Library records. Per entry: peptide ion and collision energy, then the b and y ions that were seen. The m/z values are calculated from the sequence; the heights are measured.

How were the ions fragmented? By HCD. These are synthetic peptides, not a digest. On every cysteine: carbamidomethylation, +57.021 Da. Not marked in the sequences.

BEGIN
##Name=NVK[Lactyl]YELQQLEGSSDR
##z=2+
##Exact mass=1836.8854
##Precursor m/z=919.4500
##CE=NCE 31
mass/charge,rel_int,ion
175.119,1.00,y1
214.119,0.48,b2
290.146,0.07,y2
377.178,0.22,y3
414.235,0.79,b3
464.210,0.23,y4
474.245,0.12,b7(2+)
521.231,0.42,y5
577.298,0.19,b4
650.274,0.24,y6
706.341,0.14,b5
731.365,0.09,b12(2+)
763.358,0.55,y7
774.881,0.16,b13(2+)
862.429,0.12,y14(2+)
891.417,0.59,y8
947.483,0.04,b7
1019.475,0.52,y9
1075.542,0.05,b8
1132.559,0.49,y10
1261.602,0.65,y11
1374.690,0.02,b11
1424.665,0.39,y12
END

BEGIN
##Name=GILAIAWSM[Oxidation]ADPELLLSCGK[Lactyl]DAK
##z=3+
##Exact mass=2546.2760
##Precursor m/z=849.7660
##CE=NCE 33
mass/charge,rel_int,ion
147.113,1.00,y1
171.113,0.53,b2
218.150,0.49,y2
284.197,0.76,b3
333.177,0.23,y3
355.234,0.76,b4
468.318,0.20,b5
539.355,0.25,b6
590.314,0.38,y5
1145.566,0.34,b11
1371.661,0.34,b13
END

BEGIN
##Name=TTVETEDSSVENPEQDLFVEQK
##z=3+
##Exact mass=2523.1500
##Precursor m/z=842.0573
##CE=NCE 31
mass/charge,rel_int,ion
147.113,0.95,y1
203.103,0.49,b2
275.171,0.09,y2
404.214,1.00,y3
431.214,0.15,b4
503.282,0.63,y4
532.261,0.16,b5
616.812,0.18,y10(2+)
650.351,0.46,y5
661.304,0.21,b6
673.833,0.09,y11(2+)
738.354,0.06,y12(2+)
763.435,0.25,y6
878.462,0.47,y7
1006.520,0.73,y8
1049.463,0.32,b10
1135.563,0.41,y9
1178.506,0.26,b11
1232.616,0.59,y10
1292.549,0.06,b12
1346.659,0.13,y11
1475.701,0.20,y12
END

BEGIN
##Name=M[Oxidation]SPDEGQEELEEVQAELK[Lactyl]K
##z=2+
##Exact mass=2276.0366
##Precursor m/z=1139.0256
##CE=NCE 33
mass/charge,rel_int,ion
147.113,0.19,y1
235.075,0.24,b2
347.229,1.00,y2
460.313,0.66,y3
576.197,0.18,b5
589.356,0.36,y4
660.393,0.41,y5
788.451,0.53,y6
887.520,0.40,y7
1016.562,0.39,y8
1145.605,0.34,y9
1258.689,0.50,y10
1387.731,0.22,y11
1516.774,0.20,y12
1701.854,0.27,y14
END

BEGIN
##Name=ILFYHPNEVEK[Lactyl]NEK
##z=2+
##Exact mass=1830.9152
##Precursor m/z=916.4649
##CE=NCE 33
mass/charge,rel_int,ion
147.113,0.07,y1
227.175,0.33,b2
276.155,0.06,y2
374.244,0.21,b3
390.198,0.11,y3
579.786,0.05,y9(2+)
590.314,0.13,y4
648.315,0.12,y10(2+)
674.366,0.21,b5
719.357,0.09,y5
803.381,0.10,y12(2+)
818.425,0.06,y6
843.412,0.03,b13(2+)
885.462,0.03,b7
947.468,0.07,y7
1014.504,0.06,b8
1061.511,0.10,y8
1113.573,0.06,b9
1158.564,1.00,y9
1242.615,0.09,b10
1295.623,0.13,y10
1458.686,0.06,y11
1605.754,0.06,y12
END

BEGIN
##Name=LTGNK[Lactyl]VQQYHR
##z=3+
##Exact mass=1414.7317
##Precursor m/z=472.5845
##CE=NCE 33
mass/charge,rel_int,ion
156.593,0.01,y2(2+)
175.119,0.45,y1
215.139,0.16,b2
293.663,0.02,b5(2+)
312.178,0.32,y2
366.183,0.02,y5(2+)
386.203,0.05,b4
415.717,0.03,y6(2+)
471.256,0.04,b8(2+)
475.241,0.39,y3
515.775,0.13,y7(2+)
572.797,0.05,y8(2+)
586.320,0.07,b5
601.307,0.15,y9(2+)
603.300,0.45,y4
651.831,0.15,y10(2+)
685.388,0.01,b6
731.358,1.00,y5
830.427,0.66,y6
1030.543,0.15,y7
1144.586,0.02,y8
1201.607,0.01,y9
END